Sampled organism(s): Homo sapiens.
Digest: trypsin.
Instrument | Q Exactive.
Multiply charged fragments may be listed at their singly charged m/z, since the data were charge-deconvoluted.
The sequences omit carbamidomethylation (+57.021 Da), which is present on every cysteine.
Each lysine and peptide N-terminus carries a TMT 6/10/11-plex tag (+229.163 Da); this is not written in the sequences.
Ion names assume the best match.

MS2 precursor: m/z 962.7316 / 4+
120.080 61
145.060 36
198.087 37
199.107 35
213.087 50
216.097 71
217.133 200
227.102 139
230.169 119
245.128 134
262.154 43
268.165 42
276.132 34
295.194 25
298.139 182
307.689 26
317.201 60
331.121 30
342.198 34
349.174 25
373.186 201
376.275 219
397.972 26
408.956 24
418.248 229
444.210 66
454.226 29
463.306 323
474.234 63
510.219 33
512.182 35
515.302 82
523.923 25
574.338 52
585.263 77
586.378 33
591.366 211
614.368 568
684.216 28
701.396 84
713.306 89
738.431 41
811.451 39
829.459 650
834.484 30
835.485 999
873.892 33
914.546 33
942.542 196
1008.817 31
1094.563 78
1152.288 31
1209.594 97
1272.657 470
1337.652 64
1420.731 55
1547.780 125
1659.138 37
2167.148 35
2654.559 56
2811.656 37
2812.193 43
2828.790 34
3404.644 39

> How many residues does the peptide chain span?
Residues: 33.

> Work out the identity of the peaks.
y1 = 376.275, y2 = 463.306, y3 = 591.366, y4 = 738.431, y5 = 835.485, y8 = 1094.563, y9 = 1209.594, y11 = 1337.652, y13 = 1547.780, b1 = 317.201, b2 = 418.248, b3 = 515.302, b4 = 614.368, b5 = 701.396, b6 = 829.459, b7 = 942.542, b11 = 1272.657, y3-17 = 574.338, b6-18 = 811.451, a4 = 586.378, a7 = 914.546, internal GS = 145.060, internal SQ-18 = 198.087, internal TP = 199.107, internal PD = 213.087, internal SQ = 216.097, internal FP-28 = 217.133, internal PE = 227.102, internal FP = 245.128, internal PLG = 268.165, internal FQ = 276.132, internal PEA = 298.139, internal GSAD = 331.121, internal PFQ = 373.186, internal PLGAD = 454.226, internal PEAPD = 510.219, internal PDPFQ = 585.263, imm(F) = 120.080, intact tag = 230.169

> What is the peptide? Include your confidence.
{"STPVSQLGSADFPEAPDPFQPLGADSGDPFQSK": "high, 99%"}